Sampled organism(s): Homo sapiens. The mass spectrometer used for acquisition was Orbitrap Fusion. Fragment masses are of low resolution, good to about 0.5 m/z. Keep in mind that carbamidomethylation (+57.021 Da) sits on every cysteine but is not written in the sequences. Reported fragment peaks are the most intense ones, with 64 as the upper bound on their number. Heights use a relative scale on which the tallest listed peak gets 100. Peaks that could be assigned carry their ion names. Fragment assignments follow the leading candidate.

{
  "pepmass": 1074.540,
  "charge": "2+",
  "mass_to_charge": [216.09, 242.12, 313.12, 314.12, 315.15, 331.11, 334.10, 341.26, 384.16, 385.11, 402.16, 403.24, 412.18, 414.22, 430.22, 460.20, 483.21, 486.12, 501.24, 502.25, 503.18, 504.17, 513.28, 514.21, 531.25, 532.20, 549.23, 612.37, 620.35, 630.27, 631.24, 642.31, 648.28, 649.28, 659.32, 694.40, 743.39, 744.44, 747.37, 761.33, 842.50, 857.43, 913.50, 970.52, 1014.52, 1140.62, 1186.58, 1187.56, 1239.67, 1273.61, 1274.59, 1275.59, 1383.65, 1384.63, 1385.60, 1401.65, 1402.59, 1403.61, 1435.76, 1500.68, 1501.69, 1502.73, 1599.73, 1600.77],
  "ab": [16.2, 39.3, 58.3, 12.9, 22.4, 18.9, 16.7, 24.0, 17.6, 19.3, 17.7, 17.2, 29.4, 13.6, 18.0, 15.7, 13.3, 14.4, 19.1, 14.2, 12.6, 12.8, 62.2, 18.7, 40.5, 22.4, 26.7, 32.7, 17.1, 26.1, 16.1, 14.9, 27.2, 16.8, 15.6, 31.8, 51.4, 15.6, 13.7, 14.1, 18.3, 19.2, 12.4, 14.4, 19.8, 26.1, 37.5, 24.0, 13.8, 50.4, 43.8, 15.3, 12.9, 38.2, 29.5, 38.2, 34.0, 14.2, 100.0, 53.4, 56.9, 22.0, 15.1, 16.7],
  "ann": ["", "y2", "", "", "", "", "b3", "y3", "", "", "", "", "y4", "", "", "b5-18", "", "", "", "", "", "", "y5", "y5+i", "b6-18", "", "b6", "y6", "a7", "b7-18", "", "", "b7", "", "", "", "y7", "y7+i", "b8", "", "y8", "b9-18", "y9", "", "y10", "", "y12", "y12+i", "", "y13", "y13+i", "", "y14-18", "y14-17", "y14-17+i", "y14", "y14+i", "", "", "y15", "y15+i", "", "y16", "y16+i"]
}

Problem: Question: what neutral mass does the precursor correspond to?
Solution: Subtract 1.00728 from the m/z and multiply the result by 2: 2147.065 Da.

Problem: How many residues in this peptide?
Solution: 22 residues long.

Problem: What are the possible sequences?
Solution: FADGSAVVQSGDTAVMVTAVSK[Label:13C(6)15N(2)] (confidence 0.99)

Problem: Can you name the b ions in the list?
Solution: b3, b6, b7 and b8.

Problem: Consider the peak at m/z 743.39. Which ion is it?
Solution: Assignment for m/z 743.39: y7, i.e. the last 7 residues (MVTAVSK), charge 1+.

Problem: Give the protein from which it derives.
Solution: Polyribonucleotide nucleotidyltransferase 1, mitochondrial (PNPT1, Q8TCS8), residues 66 to 87.